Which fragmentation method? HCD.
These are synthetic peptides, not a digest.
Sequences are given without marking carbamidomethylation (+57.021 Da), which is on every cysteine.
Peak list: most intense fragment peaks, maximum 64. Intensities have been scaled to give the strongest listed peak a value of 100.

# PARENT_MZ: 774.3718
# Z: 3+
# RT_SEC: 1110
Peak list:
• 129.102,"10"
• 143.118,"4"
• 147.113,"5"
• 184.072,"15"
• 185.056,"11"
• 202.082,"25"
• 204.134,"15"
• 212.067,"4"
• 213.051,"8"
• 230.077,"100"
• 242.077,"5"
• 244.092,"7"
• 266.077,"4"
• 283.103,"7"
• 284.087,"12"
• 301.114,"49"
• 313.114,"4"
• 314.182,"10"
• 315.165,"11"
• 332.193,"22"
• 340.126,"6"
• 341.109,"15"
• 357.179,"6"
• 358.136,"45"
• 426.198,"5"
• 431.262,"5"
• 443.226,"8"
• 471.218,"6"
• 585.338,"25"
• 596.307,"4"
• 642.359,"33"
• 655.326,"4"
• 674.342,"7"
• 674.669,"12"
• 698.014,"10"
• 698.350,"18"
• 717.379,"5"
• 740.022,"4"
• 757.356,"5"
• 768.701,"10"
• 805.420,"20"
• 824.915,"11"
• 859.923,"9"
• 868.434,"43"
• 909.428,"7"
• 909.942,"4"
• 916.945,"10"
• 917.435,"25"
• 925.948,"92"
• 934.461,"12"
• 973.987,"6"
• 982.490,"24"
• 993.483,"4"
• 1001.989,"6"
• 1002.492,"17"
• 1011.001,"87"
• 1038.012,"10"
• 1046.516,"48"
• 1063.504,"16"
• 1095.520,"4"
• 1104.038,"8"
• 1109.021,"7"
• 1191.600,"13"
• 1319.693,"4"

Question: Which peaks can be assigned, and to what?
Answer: 147.113 y1, 204.134 y2, 332.193 y3, 431.262 y4, 585.338 y6, 642.359 y7, 805.420 y8, 934.461 y9, 1063.504 y10, 1191.600 y11, 596.307 y11 2+, 1319.693 y12, 717.379 y13 2+, 824.915 y15 2+, 868.434 y16 2+, 925.948 y17 2+, 982.490 y18 2+, 1011.001 y19 2+, 1046.516 y20 2+, 698.014 y20 3+, 1104.038 y21 2+, 230.077 b2, 301.114 b3, 358.136 b4, 471.218 b5, 129.102 y1-H2O, 314.182 y3-H2O, 315.165 y3-NH3, 917.435 y9-NH3, 859.923 y16-NH3 2+, 916.945 y17-H2O 2+, 1001.989 y19-H2O 2+, 1002.492 y19-NH3 2+, 1038.012 y20-NH3 2+, 1095.520 y21-NH3 2+, 212.067 b2-H2O, 213.051 b2-NH3, 283.103 b3-H2O, 284.087 b3-NH3, 340.126 b4-H2O, 341.109 b4-NH3, 202.082 a2, 443.226 a5, 768.701 precursor-NH3 3+, 244.092 DAG internal, 357.179 DAGI internal, 698.350 y20 3+ iso1

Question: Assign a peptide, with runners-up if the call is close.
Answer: NDAGIDSTNNKKEEYGPGVQGK
Confidence: 0.99